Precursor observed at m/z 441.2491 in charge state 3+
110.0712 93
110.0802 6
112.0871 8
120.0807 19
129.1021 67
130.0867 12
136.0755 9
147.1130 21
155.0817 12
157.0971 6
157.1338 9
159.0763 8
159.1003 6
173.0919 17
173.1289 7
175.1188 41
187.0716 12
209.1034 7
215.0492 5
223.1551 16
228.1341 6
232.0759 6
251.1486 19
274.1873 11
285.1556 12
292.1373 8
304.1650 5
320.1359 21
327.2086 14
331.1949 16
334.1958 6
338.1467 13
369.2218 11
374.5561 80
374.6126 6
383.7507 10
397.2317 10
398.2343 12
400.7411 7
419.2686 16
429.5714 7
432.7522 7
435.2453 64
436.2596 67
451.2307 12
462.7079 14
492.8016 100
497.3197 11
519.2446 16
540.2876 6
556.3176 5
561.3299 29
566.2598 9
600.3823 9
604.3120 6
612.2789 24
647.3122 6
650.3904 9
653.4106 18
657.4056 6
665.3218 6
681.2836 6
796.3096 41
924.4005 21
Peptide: EAHLANLRIER
Probability correct: 0.99
Competing matches: none
Formula: C56H96N20O17
Calculated monoisotopic mass: 1320.7262 Da
Precursor mass error: -0.6 ppm
Share of listed intensity explained: 54%
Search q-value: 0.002
Annotated peaks:
* 175.1188 = y(1)
* 304.1650 = y(2)
* 400.7411 = y(6)^2+
* 436.2596 = y(7)^2+
* 492.8016 = y(8)^2+
* 561.3299 = y(9)^2+
* 374.5561 = y(9)^3+
* 398.2343 = y(10)^3+
* 338.1467 = b(3)
* 451.2307 = b(4)
* 556.3176 = y(4)-NH3
* 320.1359 = b(3)-H2O
* 173.0919 = a(2)
* 435.2453 = precursor-H2O^3+
* 209.1034 = internal-AH
* 223.1551 = internal-HL-CO
* 228.1341 = internal-NL
* 251.1486 = internal-HL
* 497.3197 = internal-NLRI
* 110.0712 = H immonium
* 112.0871 = R-NH3 immonium

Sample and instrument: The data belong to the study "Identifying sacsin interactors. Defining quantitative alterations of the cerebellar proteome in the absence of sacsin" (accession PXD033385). Organisms in this study: Homo sapiens and Mus musculus. The study asks what sacsin, the protein lost in the neurodegenerative ataxia ARSACS, does in neurons. Endogenous sacsin was immunoprecipitated from SH-SY5Y cells differentiated into neurons, with SACS knockout cells as the negative control, to find its interactors. Label-free proteomics compared cerebella of 5-month-old Sacs knockout and wild-type mice (3 each, each injected twice). Recorded for this sample: strain: C57BL/6; material: cerebellum; genotype: wild type; extract: whole tissue lysate (8 M urea); method: Orbitrap Exploris 480. Cleavage enzyme: trypsin. Fragmentation used: HCD.